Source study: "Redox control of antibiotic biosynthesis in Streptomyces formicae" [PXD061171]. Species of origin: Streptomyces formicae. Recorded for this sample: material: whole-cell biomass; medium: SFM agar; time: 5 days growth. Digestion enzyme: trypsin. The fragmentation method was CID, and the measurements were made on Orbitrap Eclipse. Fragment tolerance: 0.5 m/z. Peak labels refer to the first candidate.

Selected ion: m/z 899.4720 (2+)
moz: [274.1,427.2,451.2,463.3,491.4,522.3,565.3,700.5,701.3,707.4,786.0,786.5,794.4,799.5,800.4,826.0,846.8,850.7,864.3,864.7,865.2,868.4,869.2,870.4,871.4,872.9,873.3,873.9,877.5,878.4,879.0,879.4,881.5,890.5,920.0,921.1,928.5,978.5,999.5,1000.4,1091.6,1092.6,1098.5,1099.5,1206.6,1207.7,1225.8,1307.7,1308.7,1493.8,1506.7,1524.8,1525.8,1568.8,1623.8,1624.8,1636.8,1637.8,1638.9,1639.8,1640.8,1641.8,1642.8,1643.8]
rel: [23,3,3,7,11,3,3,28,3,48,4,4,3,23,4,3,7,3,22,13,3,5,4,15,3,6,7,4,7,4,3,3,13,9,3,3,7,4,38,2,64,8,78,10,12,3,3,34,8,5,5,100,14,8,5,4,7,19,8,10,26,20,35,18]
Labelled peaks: 274.1 [y(2) +VR], 700.5 [y(6)], 799.5 [y(7) +V], 928.5 [y(8) +E], 1091.6 [y(9) +Y], 1206.6 [y(10) +D], 1307.7 [y(11) +T], 491.4 [b(1) +[TMTpro]-W], 707.4 [b(3) +TD], 870.4 [b(4) +Y], 999.5 [b(5) +E], 1098.5 [b(6) +V], 1524.8 [b(10)], 1623.8 [b(11) +V], 1506.7 [b(10)-H2O], 463.3 [a(1)], 890.5 [precursor-H2O²⁺], 701.3 [y(6) 13C], 800.4 [y(7) 13C], 871.4 [b(4) 13C], 1000.4 [b(5) 13C], 1092.6 [y(9) 13C], 1099.5 [b(6) 13C], 1207.7 [y(10) 13C], 1308.7 [y(11) 13C], 1525.8 [b(10) 13C], 1624.8 [b(11) 13C]
Putative peptide: [TMTpro]-WTDYEVPTLDVR
ID confidence: 98%
Not ruled out: none
Modifications: a TMTpro tag on the N-terminus
Formula: C76[13C]7H125N17[15N]2O25
Theoretical neutral mass: 1796.9270 Da
Precursor error: +1.4 ppm
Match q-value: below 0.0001
Organism: Streptomyces formicae
Measured neutral mass: 1796.929 Da